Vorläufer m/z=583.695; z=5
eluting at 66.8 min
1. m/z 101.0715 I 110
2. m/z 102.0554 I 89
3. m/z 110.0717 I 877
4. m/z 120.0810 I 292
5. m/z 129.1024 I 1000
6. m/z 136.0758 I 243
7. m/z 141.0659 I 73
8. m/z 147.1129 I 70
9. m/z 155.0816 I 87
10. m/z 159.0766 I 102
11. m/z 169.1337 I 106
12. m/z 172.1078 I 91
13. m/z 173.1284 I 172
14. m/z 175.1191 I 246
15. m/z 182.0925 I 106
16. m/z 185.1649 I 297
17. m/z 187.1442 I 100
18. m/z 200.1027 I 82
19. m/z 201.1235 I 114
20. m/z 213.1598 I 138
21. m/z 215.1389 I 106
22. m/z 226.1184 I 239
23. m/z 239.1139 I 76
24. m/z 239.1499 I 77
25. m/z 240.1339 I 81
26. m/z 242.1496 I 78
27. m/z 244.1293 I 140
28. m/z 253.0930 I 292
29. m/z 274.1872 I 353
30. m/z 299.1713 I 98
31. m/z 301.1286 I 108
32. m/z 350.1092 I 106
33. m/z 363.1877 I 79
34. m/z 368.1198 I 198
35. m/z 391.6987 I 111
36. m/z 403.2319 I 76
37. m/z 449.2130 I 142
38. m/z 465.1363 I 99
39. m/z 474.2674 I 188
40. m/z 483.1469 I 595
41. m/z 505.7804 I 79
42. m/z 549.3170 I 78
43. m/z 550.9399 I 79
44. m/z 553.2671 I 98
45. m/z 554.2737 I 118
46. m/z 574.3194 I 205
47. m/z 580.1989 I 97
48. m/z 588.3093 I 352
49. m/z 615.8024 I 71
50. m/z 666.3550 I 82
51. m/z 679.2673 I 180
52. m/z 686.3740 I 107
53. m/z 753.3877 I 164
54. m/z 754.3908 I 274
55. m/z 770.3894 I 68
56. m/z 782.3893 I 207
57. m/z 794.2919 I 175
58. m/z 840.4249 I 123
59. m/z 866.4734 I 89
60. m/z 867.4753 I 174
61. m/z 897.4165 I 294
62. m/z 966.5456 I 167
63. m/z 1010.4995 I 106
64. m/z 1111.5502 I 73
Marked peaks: {"y1 +R": 175.1191, "y2 +V": 274.1872, "y3 +E": 403.2319, "y4 +A": 474.2674, "y5 +N": 588.3093, "y6++ +H": 363.1877, "y7 +G": 782.3893, "y7++": 391.6987, "y8 +N[+0.9840]": 897.4165, "y8++": 449.2130, "y9 +I": 1010.4995, "y10 +T": 1111.5502, "y13++ +KYH": 770.3894, "b3 +DDH": 368.1198, "b4 +D": 483.1469, "b5 +P": 580.1989, "b6 +V": 679.2673, "b7 +D": 794.2919, "b3-H2O": 350.1092, "b4-H2O": 465.1363, "b11-NH3++": 615.8024, "internal IV-CO": 185.1649, "internal TI-CO": 187.1442, "internal IV": 213.1598, "internal TI": 215.1389, "internal HT": 239.1139, "internal LQ": 242.1496, "internal DK": 244.1293, "internal DH": 253.0930, "internal YH": 301.1286, "Q immonium": 101.0715, "E immonium": 102.0554, "H immonium": 110.0717, "Y immonium": 136.0758}
Sequence: DDHDPVDKIVLQKYHTIN[+0.9840]GHNAEVR
Probability: 99%
Other candidates: none in contention
Molecular formula: C126H196N38O42; Calculated mass: 2913.4369 Da; Matched intensity: 58%; Protein match: Heterogeneous nuclear ribonucleoproteins A2/B1 (HNRNPA2B1, P22626); Position in protein: 161-185; Organism: Homo sapiens; Precursor neutral mass: 2913.439 Da; Order not shown by the fragments: D1-H3, K8-Q12, K13-H15

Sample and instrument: The sample was taken from Homo sapiens. Sample conditions: material: peripheral blood mononuclear cells; treatment: untreated control; extract: nuclear proteins; method: Q Exactive LC-MS/MS. Ions fragmented via HCD.